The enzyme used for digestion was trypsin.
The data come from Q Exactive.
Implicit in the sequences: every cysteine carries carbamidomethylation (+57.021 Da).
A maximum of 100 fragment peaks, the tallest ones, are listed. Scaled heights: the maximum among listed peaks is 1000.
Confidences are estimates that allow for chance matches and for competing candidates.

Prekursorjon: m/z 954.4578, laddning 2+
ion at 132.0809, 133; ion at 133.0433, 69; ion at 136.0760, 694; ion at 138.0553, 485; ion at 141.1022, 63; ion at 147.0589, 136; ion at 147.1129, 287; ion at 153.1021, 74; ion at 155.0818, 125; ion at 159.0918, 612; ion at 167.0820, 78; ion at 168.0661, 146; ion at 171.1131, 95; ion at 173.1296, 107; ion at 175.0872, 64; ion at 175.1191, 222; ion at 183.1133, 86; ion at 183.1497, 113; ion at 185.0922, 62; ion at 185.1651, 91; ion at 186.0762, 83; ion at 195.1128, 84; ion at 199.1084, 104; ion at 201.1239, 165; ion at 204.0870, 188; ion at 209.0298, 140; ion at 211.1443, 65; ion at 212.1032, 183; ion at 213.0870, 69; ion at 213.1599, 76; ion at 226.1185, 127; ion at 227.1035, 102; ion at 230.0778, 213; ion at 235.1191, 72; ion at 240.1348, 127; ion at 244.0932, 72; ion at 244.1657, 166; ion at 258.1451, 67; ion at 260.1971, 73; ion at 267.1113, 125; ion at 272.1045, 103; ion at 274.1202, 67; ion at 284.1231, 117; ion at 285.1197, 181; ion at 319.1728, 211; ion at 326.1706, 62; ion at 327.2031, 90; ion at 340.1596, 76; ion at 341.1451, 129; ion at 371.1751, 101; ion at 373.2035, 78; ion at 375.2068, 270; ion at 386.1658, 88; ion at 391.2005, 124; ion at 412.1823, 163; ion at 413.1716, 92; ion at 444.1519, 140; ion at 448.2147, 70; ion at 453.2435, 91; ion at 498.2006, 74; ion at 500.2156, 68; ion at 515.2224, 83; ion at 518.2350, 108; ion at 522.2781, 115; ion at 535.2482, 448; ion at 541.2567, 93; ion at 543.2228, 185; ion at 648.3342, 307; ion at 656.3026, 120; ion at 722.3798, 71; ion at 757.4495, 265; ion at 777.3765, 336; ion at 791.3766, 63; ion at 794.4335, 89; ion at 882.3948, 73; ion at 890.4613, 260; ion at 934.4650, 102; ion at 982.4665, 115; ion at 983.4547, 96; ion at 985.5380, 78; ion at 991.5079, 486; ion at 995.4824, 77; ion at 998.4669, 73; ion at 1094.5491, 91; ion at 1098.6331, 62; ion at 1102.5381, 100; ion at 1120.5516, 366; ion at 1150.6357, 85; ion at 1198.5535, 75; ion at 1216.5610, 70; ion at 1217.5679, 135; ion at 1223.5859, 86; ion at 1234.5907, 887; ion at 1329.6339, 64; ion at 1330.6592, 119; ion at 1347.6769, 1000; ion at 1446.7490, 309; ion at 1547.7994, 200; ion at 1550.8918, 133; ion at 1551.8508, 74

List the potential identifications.
  GDGMTVLNETLEISESGR [0.99]

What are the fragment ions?
y1: 175.12
y3: 319.17
y4: 448.21
y5: 535.25
y6: 648.33
y7: 777.38
y8: 890.46
y9: 991.51
y10: 1120.55
y11: 1234.59
y12: 1347.68
y13: 1446.75
y14: 1547.80
b3: 230.08
y10-H2O: 1102.54
y11-NH3: 1217.57
y12-NH3: 1330.66
b5-H2O: 444.15
b6-H2O: 543.22
b7-H2O: 656.30
int VLN: 327.20

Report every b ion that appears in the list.
b3.